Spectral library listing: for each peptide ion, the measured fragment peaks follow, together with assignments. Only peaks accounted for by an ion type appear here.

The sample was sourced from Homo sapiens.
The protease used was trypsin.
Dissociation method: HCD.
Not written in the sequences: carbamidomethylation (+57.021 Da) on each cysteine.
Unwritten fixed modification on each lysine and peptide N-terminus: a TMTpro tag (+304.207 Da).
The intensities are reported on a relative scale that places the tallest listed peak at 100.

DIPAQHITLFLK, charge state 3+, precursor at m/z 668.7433
110.071, 100 (imm(H))
120.081, 10 (imm(F))
169.097, 1 (int PA)
187.144, 2 (int IT-CO)
197.128, 1 (int IT-H2O)
215.139, 2 (int IT)
223.155, 5 (int HI-CO)
251.150, 4 (int HI)
266.124, 1 (int QH)
297.156, 5 (int PAQ)
305.215, 4 (whole tag)
334.187, 1 (int HIT-H2O)
352.197, 1 (int HIT)
362.207, 1 (int TLF)
420.243, 15 (b1)
434.214, 2 (int PAQH)
451.322, 22 (y1)
474.766, 1 (b6-H2O++)
475.260, 2 (b6-NH3++)
483.771, 16 (b6++)
505.333, 2 (a2)
533.327, 31 (b2)
540.313, 3 (b7++)
540.814, 4 (b7++ isotope)
547.298, 2 (int PAQHI)
564.406, 16 (y2)
581.831, 8 (b8-H2O++)
582.333, 9 (b8-H2O++ isotope)
590.837, 4 (b8++)
638.373, 1 (b9-H2O++)
638.876, 2 (b9-H2O++ isotope)
673.423, 3 (a4)
701.417, 19 (b4)
711.474, 15 (y3)
801.481, 7 (a5)
824.558, 6 (y4)
829.475, 52 (b5)
925.607, 12 (y5)
966.536, 2 (b6)
1038.690, 3 (y6)
1039.693, 4 (y6 isotope)
Estimated probability: 99%

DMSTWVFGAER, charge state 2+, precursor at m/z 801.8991
112.087, 7 (imm(R-NH3))
120.081, 12 (imm(F))
157.108, 2 (y1-H2O)
158.092, 9 (y1-NH3)
159.091, 27 (imm(W))
175.119, 67 (y1)
201.087, 3 (int AE)
205.097, 4 (int FG)
258.108, 3 (int GAE)
276.134, 4 (int FGA)
286.154, 3 (y2-H2O)
287.134, 7 (y2-NH3)
288.134, 4 (int TW)
304.162, 5 (y2)
305.215, 6 (whole tag)
357.155, 2 (int STW-H2O)
358.172, 4 (y3-NH3)
375.165, 2 (int STW)
375.199, 5 (y3)
387.203, 2 (int TWV)
405.176, 4 (int FGAE)
415.193, 6 (y4-NH3)
420.242, 28 (b1)
432.219, 14 (y4)
474.235, 2 (int STWV)
551.282, 7 (b2)
562.260, 13 (y5-NH3)
579.287, 17 (y5)
620.303, 3 (b3-H2O)
638.315, 11 (b3)
661.328, 3 (y6-NH3)
678.356, 12 (y6)
711.367, 4 (a4)
721.351, 13 (b4-H2O)
739.362, 32 (b4)
792.893, 4 (parent-H2O++)
847.417, 3 (y7-NH3)
864.439, 14 (y7)
897.447, 11 (a5)
907.431, 8 (b5-H2O)
925.441, 27 (b5)
965.483, 9 (y8)
1024.510, 20 (b6)
1052.514, 14 (y9)
1165.542, 4 (y10-H2O)
1171.577, 5 (b7)
1183.553, 100 (y10)
1228.598, 3 (b8)
Estimated probability: 99%

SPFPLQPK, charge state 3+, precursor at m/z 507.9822
120.081, 4 (imm(F))
183.149, 21 (int PL-CO)
211.144, 12 (int PL)
217.133, 1 (int PF-CO)
242.150, 2 (int LQ)
245.129, 1 (int PF)
274.690, 15 (y2++)
305.215, 7 (whole tag)
339.202, 10 (int PLQ)
364.252, 3 (a1)
392.247, 36 (b1)
451.320, 26 (y1)
461.304, 2 (a2)
471.289, 2 (b2-H2O)
489.300, 2 (b2)
548.373, 69 (y2)
608.373, 27 (a3)
636.367, 100 (b3)
658.420, 4 (y3-H2O)
659.405, 9 (y3-NH3)
676.430, 1 (y3)
733.420, 1 (b4)
818.509, 5 (a5)
846.504, 7 (b5)
Estimated probability: 99%

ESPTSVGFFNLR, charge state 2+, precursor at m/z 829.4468
112.087, 11 (imm(R-NH3))
120.081, 88 (imm(F))
158.092, 19 (y1-NH3)
175.119, 89 (y1)
271.176, 11 (y2-NH3)
288.203, 23 (y2)
305.216, 31 (whole tag)
385.220, 20 (y3-NH3)
402.246, 12 (y3)
406.264, 21 (a1)
434.259, 73 (b1)
493.296, 12 (a2)
521.290, 39 (b2)
549.312, 8 (y4)
696.382, 10 (y5)
719.384, 12 (b4)
736.372, 11 (y6-NH3)
753.402, 32 (y6)
788.411, 17 (b5-H2O)
806.424, 29 (b5)
820.434, 11 (parent-H2O++)
852.473, 18 (y7)
887.477, 8 (b6-H2O)
905.487, 18 (b6)
922.468, 8 (y8-NH3)
939.500, 17 (y8)
962.513, 39 (b7)
1040.551, 12 (y9)
1081.585, 9 (a8)
1109.586, 17 (b8)
1120.580, 10 (y10-NH3)
1137.603, 63 (y10)
1206.616, 10 (y11-H2O)
1224.635, 100 (y11)
1353.675, 14 (b10-NH3)
1466.735, 10 (b11-NH3)
1467.732, 12 (b11-NH3 isotope)
Estimated probability: 99%

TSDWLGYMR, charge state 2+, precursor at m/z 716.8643
112.087, 4 (imm(R-NH3))
136.075, 22 (imm(Y))
158.092, 8 (y1-NH3)
159.091, 12 (imm(W))
175.119, 37 (y1)
193.097, 2 (int GY-CO)
221.092, 2 (int GY)
267.116, 4 (int YM-CO)
272.175, 3 (int WL-CO)
289.132, 14 (y2-NH3)
295.111, 2 (int YM)
300.170, 3 (int WL)
305.215, 6 (whole tag)
306.159, 6 (y2)
334.176, 2 (int LGY)
352.133, 2 (int GYM)
357.192, 2 (int WLG)
389.145, 4 (int SDW)
406.263, 5 (b1)
452.195, 4 (y3-NH3)
469.222, 3 (y3)
493.296, 3 (b2)
509.216, 5 (y4-NH3)
520.255, 2 (int WLGY)
526.242, 9 (y4)
608.322, 35 (b3)
622.301, 4 (y5-NH3)
639.329, 5 (y5)
766.407, 5 (a4)
794.400, 19 (b4)
808.380, 7 (y6-NH3)
825.405, 100 (y6)
879.493, 2 (a5)
907.484, 6 (b5)
923.403, 3 (y7-NH3)
940.434, 4 (y7)
964.505, 19 (b6)
1027.466, 6 (y8)
1099.575, 3 (a7)
1127.572, 3 (b7)
Estimated probability: 99%